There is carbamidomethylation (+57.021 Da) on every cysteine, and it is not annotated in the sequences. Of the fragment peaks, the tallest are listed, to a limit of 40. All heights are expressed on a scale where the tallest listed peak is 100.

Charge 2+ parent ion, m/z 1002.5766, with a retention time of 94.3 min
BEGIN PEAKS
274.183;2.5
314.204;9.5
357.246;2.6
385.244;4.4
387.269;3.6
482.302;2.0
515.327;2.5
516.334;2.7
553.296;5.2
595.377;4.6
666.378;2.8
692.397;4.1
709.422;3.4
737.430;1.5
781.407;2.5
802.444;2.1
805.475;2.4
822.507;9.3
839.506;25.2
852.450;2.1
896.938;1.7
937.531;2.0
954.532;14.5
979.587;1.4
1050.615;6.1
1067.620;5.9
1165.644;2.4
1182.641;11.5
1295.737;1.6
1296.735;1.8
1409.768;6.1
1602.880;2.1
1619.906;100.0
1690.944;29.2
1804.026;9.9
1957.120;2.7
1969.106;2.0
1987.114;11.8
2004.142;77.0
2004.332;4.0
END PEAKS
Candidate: SLLAPLNLDIDPNIQIVR (high, 99%)
Modifications: none; Share of listed intensity explained: 91%; Bonds covered: 12 of 17; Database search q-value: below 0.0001; Observed mass: 2003.139 Da; Order not fixed by the main ion series: S1-L2, P5-L6, P12-I14, V17-R18
What each peak is: 274.183 (y2); 387.269 (y3); 515.327 (y4); 839.506 (y7); 954.532 (y8); 1067.620 (y9); 1182.641 (y10); 1295.737 (y11); 1409.768 (y12); 1619.906 (y14); 1690.944 (y15); 1804.026 (y16); 314.204 (b3); 385.244 (b4); 595.377 (b6); 709.422 (b7); 822.507 (b8); 937.531 (b9); 1050.615 (b10); 1165.644 (b11); 1602.880 (y14-NH3); 692.397 (b7-NH3); 805.475 (b8-NH3); 357.246 (a4); 2004.142 (p); 553.296 (internal-PLNLD); 666.378 (internal-PLNLDI); 1296.735 (y11 M+1)

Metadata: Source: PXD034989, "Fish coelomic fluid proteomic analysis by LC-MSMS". The protein sample was treated with trypsin for digestion. Analysis was carried out on timsTOF Pro.